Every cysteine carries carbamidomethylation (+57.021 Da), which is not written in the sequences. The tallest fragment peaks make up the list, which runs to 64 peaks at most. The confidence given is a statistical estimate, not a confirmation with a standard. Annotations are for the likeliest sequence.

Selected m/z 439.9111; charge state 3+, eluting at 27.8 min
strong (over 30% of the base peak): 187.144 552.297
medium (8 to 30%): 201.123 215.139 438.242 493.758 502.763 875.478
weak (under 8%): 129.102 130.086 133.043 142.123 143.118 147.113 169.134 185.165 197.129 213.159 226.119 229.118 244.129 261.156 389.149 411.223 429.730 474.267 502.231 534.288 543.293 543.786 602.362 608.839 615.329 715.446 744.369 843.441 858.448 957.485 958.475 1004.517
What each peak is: 147.11 y1, 261.16 y2, 474.27 y4, 602.36 y5, 715.45 y6, 875.48 y7, 438.24 y7²⁺, 1004.52 y8, 502.76 y8²⁺, 552.30 y9²⁺, 608.84 y10²⁺, 215.14 b2, 129.10 y1-H2O, 130.09 y1-NH3, 244.13 y2-NH3, 858.45 y7-NH3, 429.73 y7-NH3²⁺, 493.76 y8-H2O²⁺, 543.29 y9-H2O²⁺, 543.79 y9-NH3²⁺, 197.13 b2-H2O, 187.14 a2, 185.17 internal IV-CO, 201.12 internal VE-CO, 213.16 internal IV, 229.12 internal VE, 389.15 internal VEC, 502.23 internal IVEC, 133.04 Imm-C(cam)
Assignment: TIVECLKNVNK, probability 99%
Molecular formula: C56H100N16O18S
Measured neutral mass: 1316.711 Da
Stretches of unproven order: N8-V9

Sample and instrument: Experimental condition: run type: standard. Which fragmentation method? HCD. The sample consists of synthetic peptides.